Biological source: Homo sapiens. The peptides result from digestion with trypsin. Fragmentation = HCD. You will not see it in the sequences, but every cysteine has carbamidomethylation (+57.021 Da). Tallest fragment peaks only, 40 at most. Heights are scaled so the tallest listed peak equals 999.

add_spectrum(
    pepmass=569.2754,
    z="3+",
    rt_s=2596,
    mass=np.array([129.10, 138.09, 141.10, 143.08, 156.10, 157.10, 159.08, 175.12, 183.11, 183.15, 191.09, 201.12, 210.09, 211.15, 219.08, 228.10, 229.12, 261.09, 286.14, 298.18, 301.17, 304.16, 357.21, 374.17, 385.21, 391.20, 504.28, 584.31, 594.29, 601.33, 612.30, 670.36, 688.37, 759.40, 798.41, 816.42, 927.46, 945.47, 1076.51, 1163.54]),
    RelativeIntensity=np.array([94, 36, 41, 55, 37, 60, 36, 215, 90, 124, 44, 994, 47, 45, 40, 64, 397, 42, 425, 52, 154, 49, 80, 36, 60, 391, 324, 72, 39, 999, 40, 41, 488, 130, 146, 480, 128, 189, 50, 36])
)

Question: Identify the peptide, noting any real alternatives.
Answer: DLGVGTSMEGASPLSER
Estimated confidence: 99%
Other contenders: none

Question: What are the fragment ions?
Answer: 175.12: y1; 304.16: y2; 391.20: y3; 504.28: y4; 601.33: y5; 301.17: y5²⁺; 688.37: y6; 759.40: y7; 816.42: y8; 945.47: y9; 1076.51: y10; 1163.54: y11; 229.12: b2; 286.14: b3; 385.21: b4; 374.17: y3-NH3; 584.31: y5-NH3; 670.36: y6-H2O; 798.41: y8-H2O; 927.46: y9-H2O; 612.30: b7-H2O; 201.12: a2; 357.21: a4; 129.10: internal GV-CO; 157.10: internal GV; 159.08: internal GT; 183.15: internal PL-CO; 191.09: internal SM-CO; 211.15: internal PL; 219.08: internal SM; 261.09: internal ME; 298.18: internal SPL

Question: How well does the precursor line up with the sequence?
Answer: A theoretical m/z of 569.2736 puts the error at +3.2 ppm.

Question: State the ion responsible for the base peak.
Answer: Ion y5 is the peak at m/z 601.33: the last 5 residues (PLSER), charge 1+.

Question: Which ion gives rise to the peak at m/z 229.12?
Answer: The peak at m/z 229.12 is the ion b2, which here means the first 2 residues (DL), charge 1+.

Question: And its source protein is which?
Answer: Fanconi anemia group E protein (FANCE, Q9HB96), residues 143 to 159.